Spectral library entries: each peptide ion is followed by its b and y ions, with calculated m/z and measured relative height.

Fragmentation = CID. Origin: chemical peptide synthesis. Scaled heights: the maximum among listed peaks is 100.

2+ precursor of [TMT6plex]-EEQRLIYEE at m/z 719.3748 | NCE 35
645.848 ... 100 b8²⁺
581.327 ... 33 b7²⁺
950.494 ... 29 y7
488.255 ... 28 b2
499.795 ... 24 b6²⁺
386.711 ... 17 b4²⁺
359.213 ... 13 b1
1079.537 ... 11 y8
443.253 ... 8 b5²⁺
998.583 ... 8 b6
616.314 ... 7 b3
772.415 ... 5 b4
822.436 ... 5 y6
540.272 ... 4 y8²⁺
666.334 ... 4 y5
1161.646 ... 4 b7
440.166 ... 3 y3
553.250 ... 3 y4
885.499 ... 3 b5
475.751 ... 2 y7²⁺
277.103 ... 1 y2
1290.689 ... 1 b8

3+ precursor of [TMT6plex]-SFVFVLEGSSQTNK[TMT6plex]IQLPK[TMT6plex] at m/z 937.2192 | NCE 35
1169.165 ... 100 b17²⁺
473.328 ... 93 y2
1112.623 ... 82 b16²⁺
992.051 ... 66 b14²⁺
1051.603 ... 51 b7
809.476 ... 48 b5
880.028 ... 44 y12²⁺
710.407 ... 36 b4
1048.593 ... 34 b15²⁺
1124.159 ... 33 y16²⁺
922.560 ... 31 b6
1001.091 ... 30 y14²⁺
563.339 ... 28 b3
714.471 ... 25 y4
827.555 ... 23 y5
1050.625 ... 23 y15²⁺
1173.693 ... 23 y17²⁺
376.276 ... 18 y1
464.271 ... 18 b2
586.413 ... 18 y3
851.517 ... 18 y11²⁺
808.001 ... 15 y10²⁺
700.456 ... 13 y8²⁺
649.932 ... 11 y7²⁺
944.549 ... 10 y13²⁺
592.910 ... 8 y6²⁺
1108.624 ... 8 b8
1195.656 ... 8 b9
1247.228 ... 8 y18²⁺
317.202 ... 7 b1
764.485 ... 7 y9²⁺
1298.856 ... 5 y7
1399.904 ... 5 y8
1410.747 ... 5 b11
1184.813 ... 3 y6
1217.691 ... 3 b18²⁺
1282.688 ... 3 b10
1511.794 ... 3 b12
1625.837 ... 3 b13
1759.048 ... 3 y12
1527.962 ... 2 y9

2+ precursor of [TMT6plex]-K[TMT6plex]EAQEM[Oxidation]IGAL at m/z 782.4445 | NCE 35
716.471 ... 100 b2
681.379 ... 62 b8²⁺
596.326 ... 60 b6²⁺
652.868 ... 59 b7²⁺
649.323 ... 36 y6
522.808 ... 20 b5²⁺
1044.609 ... 9 b5
587.428 ... 7 b1
915.566 ... 7 b4
1191.644 ... 3 b6
373.245 ... 2 y4
520.280 ... 1 y5
787.508 ... 1 b3

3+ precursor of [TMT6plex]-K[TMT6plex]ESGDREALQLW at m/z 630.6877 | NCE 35
786.941 ... 100 b10²⁺
843.483 ... 96 b11²⁺
488.279 ... 38 b5²⁺
515.769 ... 24 y8²⁺
722.912 ... 16 b9²⁺
566.330 ... 12 b6²⁺
318.181 ... 11 y2
915.505 ... 11 y7
205.097 ... 9 y1
430.766 ... 9 b4²⁺
666.370 ... 9 b8²⁺
358.739 ... 8 b2²⁺
402.255 ... 5 b3²⁺
1030.532 ... 5 y8
544.280 ... 4 y9²⁺
587.428 ... 4 b1
652.318 ... 4 y11²⁺
975.551 ... 4 b5
559.324 ... 3 y4
716.471 ... 3 b2
1174.585 ... 3 y10
294.218 ... 1 b1²⁺
458.256 ... 1 y7²⁺
587.796 ... 1 y10²⁺
759.404 ... 1 y6
860.524 ... 1 b4
1087.553 ... 1 y9

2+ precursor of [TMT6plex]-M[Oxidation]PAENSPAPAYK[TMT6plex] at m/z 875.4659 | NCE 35
707.429 ... 100 y4
1373.726 ... 80 y11
377.206 ... 40 b1
687.367 ... 40 y11²⁺
1076.594 ... 40 y8
1374.656 ... 40 b11
376.276 ... 20 y1
539.339 ... 20 y2
610.376 ... 20 y3
962.551 ... 20 y7
1043.503 ... 20 b8